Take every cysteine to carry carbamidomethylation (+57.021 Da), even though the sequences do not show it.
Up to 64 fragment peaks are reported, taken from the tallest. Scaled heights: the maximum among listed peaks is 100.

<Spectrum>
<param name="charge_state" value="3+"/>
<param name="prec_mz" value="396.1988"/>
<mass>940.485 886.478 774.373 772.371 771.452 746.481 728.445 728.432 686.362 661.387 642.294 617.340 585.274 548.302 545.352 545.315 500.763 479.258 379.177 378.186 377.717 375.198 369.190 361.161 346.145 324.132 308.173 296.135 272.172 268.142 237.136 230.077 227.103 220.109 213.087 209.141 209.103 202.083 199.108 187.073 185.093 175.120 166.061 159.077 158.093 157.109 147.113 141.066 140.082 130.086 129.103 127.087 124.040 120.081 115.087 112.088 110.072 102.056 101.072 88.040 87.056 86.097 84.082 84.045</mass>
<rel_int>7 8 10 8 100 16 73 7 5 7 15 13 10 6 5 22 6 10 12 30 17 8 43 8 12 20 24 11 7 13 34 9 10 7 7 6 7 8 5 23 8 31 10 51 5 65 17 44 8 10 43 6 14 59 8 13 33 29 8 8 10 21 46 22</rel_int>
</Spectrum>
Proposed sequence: GENDPEAK(+43.01)RK - fairly high
PTMs: carbamylation on K8
Calculated mass: 1185.5738 Da
Matched intensity: 34%
Cleavages seen: 5 of 9
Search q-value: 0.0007
Neutral mass: 1185.575 Da
Peaks accounted for:
| m/z | ion |
|---|---|
| 771.452 | y6 |
| 159.077 | a2 |
| 84.082 | immonium K-NH3 |
| 129.103 | y1-H2O |
| 102.056 | immonium E |
| 187.073 | b2 |
| 84.045 | immonium E-H2O |
| 377.717 | y6-NH3²⁺ |
| 147.113 | y1 |
| 112.088 | immonium R-NH3 |
| 87.056 | immonium N |
| 130.086 | y1-NH3 |
| 88.040 | immonium D |
| 886.478 | y7 |
| 500.763 | y8²⁺ |
| 545.352 | y4 |

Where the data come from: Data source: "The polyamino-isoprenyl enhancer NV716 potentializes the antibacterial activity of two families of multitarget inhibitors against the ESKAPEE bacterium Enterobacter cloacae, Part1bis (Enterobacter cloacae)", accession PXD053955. The sample was taken from Enterobacter cloacae. Enzyme used for proteolysis: trypsin. The measurements were made on Q Exactive Plus. These are deconvoluted peaks, so an ion of higher charge, the precursor included, can appear at its 1+ m/z.